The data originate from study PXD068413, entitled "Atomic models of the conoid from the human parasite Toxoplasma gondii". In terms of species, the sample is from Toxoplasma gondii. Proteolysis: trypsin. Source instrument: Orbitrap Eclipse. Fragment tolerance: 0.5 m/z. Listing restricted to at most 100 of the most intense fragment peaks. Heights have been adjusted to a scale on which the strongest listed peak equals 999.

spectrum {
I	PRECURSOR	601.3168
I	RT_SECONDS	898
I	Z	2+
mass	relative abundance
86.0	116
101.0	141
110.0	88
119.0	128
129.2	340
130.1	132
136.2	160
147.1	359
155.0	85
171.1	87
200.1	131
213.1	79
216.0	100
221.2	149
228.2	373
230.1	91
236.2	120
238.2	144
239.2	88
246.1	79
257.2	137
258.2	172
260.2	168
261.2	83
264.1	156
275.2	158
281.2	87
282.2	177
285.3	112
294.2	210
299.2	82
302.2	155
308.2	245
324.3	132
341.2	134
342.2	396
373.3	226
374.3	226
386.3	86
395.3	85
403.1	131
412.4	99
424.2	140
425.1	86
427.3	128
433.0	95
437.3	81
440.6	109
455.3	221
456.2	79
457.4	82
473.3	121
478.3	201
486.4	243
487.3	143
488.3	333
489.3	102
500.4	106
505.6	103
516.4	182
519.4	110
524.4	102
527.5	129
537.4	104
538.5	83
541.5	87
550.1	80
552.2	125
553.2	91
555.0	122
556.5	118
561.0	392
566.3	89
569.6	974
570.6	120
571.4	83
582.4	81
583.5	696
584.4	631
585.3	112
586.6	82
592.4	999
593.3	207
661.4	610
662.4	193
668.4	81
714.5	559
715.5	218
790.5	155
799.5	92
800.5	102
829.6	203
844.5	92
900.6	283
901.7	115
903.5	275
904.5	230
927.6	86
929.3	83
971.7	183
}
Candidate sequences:
1) [Acetyl]-MKADPTLQQK: probable, 95%
Modifications: acetylation on the N-terminus
Elemental formula: C51H88N14O17S
Matched intensity: 27%
Bond coverage: 7 of 9
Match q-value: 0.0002
From protein: 60S ribosomal protein L18a (RPL18A, A0A125YSP5)
Position in protein: 1-10
Taxon: Toxoplasma gondii
Precursor neutral mass: 1200.619 Da
Stretches of unproven order: M1-K2, P5-T6
Labelled peaks:
129.2 y1-H2O+
147.1 y1+
257.2 y2-H2O+
258.2 y2-NH3+
275.2 y2+
285.3 b2-NH3+
302.2 b2+
373.3 b3+
386.3 y3-NH3+
488.3 b4+
489.3 b4+ M+1
516.4 y4+
592.4 precursor-H2O++
714.5 y6+
715.5 y6+ M+1
799.5 b7+
829.6 y7+
900.6 y8+
901.7 y8+ M+1
927.6 b8+